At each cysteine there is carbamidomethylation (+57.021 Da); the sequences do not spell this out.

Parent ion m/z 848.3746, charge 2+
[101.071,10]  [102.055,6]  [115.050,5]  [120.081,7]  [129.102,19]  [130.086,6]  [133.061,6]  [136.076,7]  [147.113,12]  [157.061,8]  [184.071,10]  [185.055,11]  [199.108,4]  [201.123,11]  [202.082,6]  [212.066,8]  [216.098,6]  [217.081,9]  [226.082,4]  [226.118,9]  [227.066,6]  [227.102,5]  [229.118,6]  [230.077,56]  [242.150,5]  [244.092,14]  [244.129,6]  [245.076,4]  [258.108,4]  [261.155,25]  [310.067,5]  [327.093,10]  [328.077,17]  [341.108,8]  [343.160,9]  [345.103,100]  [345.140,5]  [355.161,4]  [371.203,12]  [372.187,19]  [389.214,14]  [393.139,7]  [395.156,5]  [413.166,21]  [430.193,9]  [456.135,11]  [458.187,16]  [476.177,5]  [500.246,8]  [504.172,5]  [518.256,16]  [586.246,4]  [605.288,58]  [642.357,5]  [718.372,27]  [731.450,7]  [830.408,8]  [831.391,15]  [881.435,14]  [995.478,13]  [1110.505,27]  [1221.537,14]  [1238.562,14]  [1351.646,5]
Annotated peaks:
147.113 → y(1)+ +K
261.155 → y(2)+ +N
389.214 → y(3)+ +Q
518.256 → y(4)+ +E
605.288 → y(5)+ +S
718.372 → y(6)+ +L
881.435 → y(7)+ +Y
995.478 → y(8)+ +N
1110.505 → y(9)+ +D
1238.562 → y(10)+ +Q
1351.646 → y(11)+ +L
230.077 → b(2)+ +NN[Deamidated]
345.103 → b(3)+ +D
458.187 → b(4)+ +L
586.246 → b(5)+ +Q
129.102 → y(1)-H2O+
130.086 → y(1)-NH3+
244.129 → y(2)-NH3+
371.203 → y(3)-H2O+
372.187 → y(3)-NH3+
500.246 → y(4)-H2O+
1221.537 → y(10)-NH3+
212.066 → b(2)-H2O+
327.093 → b(3)-H2O+
328.077 → b(3)-NH3+
202.082 → a(2)+
430.193 → a(4)+
201.123 → int. LS
216.098 → int. QD-CO
217.081 → int. SE
229.118 → int. DL
242.150 → int. LQ
244.092 → int. QD
258.108 → int. EQ
345.140 → int. SEQ
393.139 → int. DNY
101.071 → immonium Q
102.055 → immonium E
136.076 → immonium Y
Rank 1: NN[Deamidated]DLQDNYLSEQNK [55%]; else N[Deamidated]NDLQDNYLSEQNK [45%]
The peaks do not settle the modification site.
Protein match: Leucine zipper protein 1 (LUZP1, Q86V48)
Organism: Homo sapiens

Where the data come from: The sample derives from Homo sapiens. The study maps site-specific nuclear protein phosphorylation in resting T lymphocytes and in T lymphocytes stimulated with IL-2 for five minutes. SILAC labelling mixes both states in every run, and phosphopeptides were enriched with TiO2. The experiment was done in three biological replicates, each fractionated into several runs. Peptides were produced with trypsin as the protease. Fragmented using HCD.